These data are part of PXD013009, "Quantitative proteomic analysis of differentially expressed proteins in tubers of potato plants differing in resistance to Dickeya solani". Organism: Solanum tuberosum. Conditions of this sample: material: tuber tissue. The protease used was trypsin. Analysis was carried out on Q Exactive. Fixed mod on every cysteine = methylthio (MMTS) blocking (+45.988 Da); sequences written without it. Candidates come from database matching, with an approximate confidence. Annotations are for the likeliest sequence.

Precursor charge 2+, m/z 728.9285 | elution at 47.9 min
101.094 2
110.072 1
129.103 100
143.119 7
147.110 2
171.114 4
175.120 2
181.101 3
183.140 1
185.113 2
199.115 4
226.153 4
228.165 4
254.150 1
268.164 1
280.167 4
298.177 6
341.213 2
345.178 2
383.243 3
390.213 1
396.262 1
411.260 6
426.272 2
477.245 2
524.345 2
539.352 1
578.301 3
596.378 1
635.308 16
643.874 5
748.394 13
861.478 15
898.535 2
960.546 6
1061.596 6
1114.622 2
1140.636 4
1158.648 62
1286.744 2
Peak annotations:
  143.119 a2
  171.114 b2
  175.120 y1
  226.153 internal KP
  280.167 internal PTV-18
  298.177 internal PTV
  390.213 y4
  396.262 b4
  411.260 internal PTVL
  426.272 internal VKPT
  477.245 y5
  524.345 internal PTVLI
  596.378 b6
  635.308 y7
  643.874 y13(2+)
  748.394 y8
  861.478 y9
  960.546 y10
  1061.596 y11
  1140.636 y12-18
  1158.648 y12
  1286.744 y13
Candidate: AVKPTVLIGTSGTGR (near certain, 99%)
Molecular formula: C63H113N19O20
Calculated mass: 1455.8409 Da
Precursor mass error: +1.0 ppm
Matched intensity: 56%
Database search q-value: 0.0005
Neutral mass: 1455.842 Da
Order not fixed by the main ion series: A1-V2, G9-T10, G12-G14